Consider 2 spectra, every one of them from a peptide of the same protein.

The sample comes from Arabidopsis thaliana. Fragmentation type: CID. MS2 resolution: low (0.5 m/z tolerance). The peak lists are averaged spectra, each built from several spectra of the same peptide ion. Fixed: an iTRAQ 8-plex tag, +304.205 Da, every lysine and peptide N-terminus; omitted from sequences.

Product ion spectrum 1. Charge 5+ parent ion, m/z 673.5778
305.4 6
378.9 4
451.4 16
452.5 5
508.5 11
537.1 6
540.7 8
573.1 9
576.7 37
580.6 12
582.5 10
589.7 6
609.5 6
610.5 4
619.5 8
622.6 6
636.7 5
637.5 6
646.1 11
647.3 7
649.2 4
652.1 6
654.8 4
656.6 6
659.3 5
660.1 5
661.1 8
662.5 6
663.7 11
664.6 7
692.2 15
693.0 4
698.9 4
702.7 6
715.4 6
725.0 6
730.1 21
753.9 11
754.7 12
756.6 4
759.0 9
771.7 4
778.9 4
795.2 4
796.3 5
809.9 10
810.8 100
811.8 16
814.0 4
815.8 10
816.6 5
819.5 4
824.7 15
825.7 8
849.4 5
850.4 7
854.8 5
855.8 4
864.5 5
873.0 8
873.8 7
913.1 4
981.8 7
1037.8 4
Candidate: FVLITVHDYNLPPFILSNGYFTGK
How sure: 0.99
Also possible: n/a
Assigned peaks: 451.4 -> y1; 452.5 -> y1 M+1; 508.5 -> y2; 646.1 -> y9^2; 753.9 -> b10^2; 810.8 -> b11^2; 824.7 -> y12^2; 873.0 -> y13^2

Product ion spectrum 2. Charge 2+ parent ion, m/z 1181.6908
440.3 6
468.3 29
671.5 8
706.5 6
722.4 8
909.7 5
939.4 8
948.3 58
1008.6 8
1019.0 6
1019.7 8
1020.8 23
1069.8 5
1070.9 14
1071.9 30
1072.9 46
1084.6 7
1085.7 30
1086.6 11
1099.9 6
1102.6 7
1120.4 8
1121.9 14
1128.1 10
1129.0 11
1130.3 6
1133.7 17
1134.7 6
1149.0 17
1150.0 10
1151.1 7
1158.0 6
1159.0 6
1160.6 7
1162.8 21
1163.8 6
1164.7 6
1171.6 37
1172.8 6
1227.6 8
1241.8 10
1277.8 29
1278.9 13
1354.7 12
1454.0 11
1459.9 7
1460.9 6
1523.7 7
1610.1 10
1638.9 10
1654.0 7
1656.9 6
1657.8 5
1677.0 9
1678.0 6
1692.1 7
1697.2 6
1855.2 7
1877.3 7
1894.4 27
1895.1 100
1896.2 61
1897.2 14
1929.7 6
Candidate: YPTSGVVLRPGFIYGK
How sure: 0.99
Also possible: n/a
Assigned peaks: 440.3 -> a1; 468.3 -> b1; 671.5 -> y3; 909.7 -> b6; 948.3 -> y15^2; 1008.6 -> b7; 1085.7 -> y7; 1086.6 -> y7 M+1; 1121.9 -> b8; 1241.8 -> y8; 1277.8 -> b9; 1278.9 -> b9 M+1; 1354.7 -> y9; 1454.0 -> y10; 1610.1 -> y12; 1692.1 -> b13; 1697.2 -> y13; 1855.2 -> b14; 1877.3 -> y15-H2O; 1895.1 -> y15; 1896.2 -> y15 M+1

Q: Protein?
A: Uncharacterized protein At1g32220, chloroplastic (At1g32220, Q9FVR6).

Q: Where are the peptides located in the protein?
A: FVLITVHDYNLPPFILSNGYFTGK (166-189), YPTSGVVLRPGFIYGK (200-215).

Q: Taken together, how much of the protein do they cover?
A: The peptides include 40 of the 296 residues of the protein (14%).